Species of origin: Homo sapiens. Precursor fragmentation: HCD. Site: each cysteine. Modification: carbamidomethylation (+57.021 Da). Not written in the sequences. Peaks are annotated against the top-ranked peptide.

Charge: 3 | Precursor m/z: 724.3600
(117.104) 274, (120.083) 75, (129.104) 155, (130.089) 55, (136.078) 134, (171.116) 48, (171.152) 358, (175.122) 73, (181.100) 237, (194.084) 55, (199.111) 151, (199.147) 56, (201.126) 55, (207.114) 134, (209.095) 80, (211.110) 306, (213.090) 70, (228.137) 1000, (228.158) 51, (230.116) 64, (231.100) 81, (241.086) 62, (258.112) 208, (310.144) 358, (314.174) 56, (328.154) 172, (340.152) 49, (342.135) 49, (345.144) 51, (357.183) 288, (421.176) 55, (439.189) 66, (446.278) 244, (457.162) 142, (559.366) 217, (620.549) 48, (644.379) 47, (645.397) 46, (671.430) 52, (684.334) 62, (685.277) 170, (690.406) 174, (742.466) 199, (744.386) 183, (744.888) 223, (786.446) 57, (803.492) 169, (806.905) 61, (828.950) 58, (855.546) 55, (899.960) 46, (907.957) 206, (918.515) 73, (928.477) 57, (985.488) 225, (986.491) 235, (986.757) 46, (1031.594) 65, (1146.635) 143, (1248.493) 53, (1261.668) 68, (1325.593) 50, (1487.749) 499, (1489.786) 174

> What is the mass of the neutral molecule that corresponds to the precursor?
(m/z − 1.00728) × 3 = 2170.058 Da.

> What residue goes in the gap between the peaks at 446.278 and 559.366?
The gap amounts to 113.088; the matching residue is leucine or isoleucine (L/I) at residue mass 113.084.

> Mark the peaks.
y_4 (446.278); y_5 +L (559.366); y_6 +M (690.406); y_7 +I (803.492); y_8 +D (918.515); y_9 +L (1031.594); y_10 +D (1146.635); y_11 +D (1261.668); y_13 +PE (1487.749); y_13++ (744.386); y_16++ +PTE (907.957); b_2 +VQ (228.137); b_3 +E (357.183); b_6 +PTE (684.334); y_1-H2O (129.104); y_1-NH3 (130.089); b_2-NH3 (211.110); b_3-NH3 (340.152); internal LG (171.116); internal PT-H2O (181.100); internal PT (199.111); internal TE-H2O (213.090); internal QE-CO (230.116); internal TE (231.100); internal QE (258.112); internal EPT-H2O (310.144); internal EPT (328.154); internal PED (342.135); internal PEDD (457.162); internal PEDDLD (685.277); y_13++ M+1 (744.888)

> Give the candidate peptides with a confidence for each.
VQEPTEPEDDLDIMLGNKK [firm, 99%]